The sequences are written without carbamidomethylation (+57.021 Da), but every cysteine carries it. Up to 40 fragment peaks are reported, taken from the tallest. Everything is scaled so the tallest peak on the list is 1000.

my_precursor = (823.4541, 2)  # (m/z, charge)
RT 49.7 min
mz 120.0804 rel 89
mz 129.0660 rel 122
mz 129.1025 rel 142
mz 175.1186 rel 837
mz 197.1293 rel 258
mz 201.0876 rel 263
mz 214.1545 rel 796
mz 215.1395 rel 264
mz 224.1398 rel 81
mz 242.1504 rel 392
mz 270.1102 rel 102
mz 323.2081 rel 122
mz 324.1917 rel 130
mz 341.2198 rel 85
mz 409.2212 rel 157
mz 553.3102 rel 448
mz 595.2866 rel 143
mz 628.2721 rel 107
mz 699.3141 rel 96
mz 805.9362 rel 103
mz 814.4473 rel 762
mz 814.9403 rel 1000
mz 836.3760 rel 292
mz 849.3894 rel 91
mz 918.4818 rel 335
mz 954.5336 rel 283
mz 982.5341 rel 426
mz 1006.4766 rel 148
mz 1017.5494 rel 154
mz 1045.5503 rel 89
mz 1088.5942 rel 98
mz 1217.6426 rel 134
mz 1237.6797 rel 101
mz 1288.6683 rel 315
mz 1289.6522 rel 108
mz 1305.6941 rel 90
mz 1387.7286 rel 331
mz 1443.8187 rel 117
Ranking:
1) QIVAEAVALRGEYAR: highly likely
Formula: C72H120N22O22
Monoisotopic mass: 1644.8948 Da
Bonds covered: 6 of 14
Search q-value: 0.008
Source protein: Peptidyl-dipeptidase Dcp (SAMN04488557_3270, A0A1I7NSJ6)
Location: 273-287
Neutral mass: 1644.894 Da
Order not shown by the fragments: Q1-I2, A4-E5, A6-R10, G11-E12, Y13-A14
Identified fragments:
814.94: prec-NH3++
175.12: y1
214.15: a2
814.45: prec-H2O++
553.31: y10++
242.15: b2
918.48: y8-NH3
1387.73: y13-NH3
1288.67: y12-NH3
201.09: internal AE
409.22: y3
1017.55: y9-NH3
595.29: y5
1217.64: y11-NH3
324.19: b3-NH3
323.21: b3-H2O
1237.68: b12
1088.59: y10-NH3
1305.69: y12
341.22: b3
224.14: b2-H2O

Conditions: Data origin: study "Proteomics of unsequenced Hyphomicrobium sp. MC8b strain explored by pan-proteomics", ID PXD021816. Derived from Hyphomicrobium sp. MC8b. The proteins underwent trypsin digestion. The peptides were measured on Q Exactive HF.